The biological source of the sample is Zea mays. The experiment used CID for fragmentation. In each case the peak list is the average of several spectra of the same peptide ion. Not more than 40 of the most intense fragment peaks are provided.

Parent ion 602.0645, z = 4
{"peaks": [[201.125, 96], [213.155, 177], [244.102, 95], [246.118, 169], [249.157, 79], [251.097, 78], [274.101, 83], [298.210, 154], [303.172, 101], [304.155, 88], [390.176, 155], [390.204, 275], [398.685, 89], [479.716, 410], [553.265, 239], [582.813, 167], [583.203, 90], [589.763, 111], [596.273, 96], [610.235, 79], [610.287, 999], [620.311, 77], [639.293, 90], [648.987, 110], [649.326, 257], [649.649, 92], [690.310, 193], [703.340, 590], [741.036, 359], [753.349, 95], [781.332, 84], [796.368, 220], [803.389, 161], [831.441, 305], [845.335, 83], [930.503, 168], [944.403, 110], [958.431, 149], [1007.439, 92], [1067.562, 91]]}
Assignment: ALIYSGDHDAVVPHVGTQAWIR 90%
PTMs: none
Chemical formula: C109H165N31O31
Explained intensity: 28%
Bond coverage: 7 of 21
Order not fixed by the main ion series: A1-L2, S5-V12, G16-R22
Annotation: 298.210 -> b_3; 582.813 -> y_10^2+; 620.311 -> internal PHVGTQ; 648.987 -> y_18^3+; 703.340 -> y_19^3+; 741.036 -> y_20^3+; 831.441 -> y_7; 930.503 -> y_8; 1067.562 -> y_9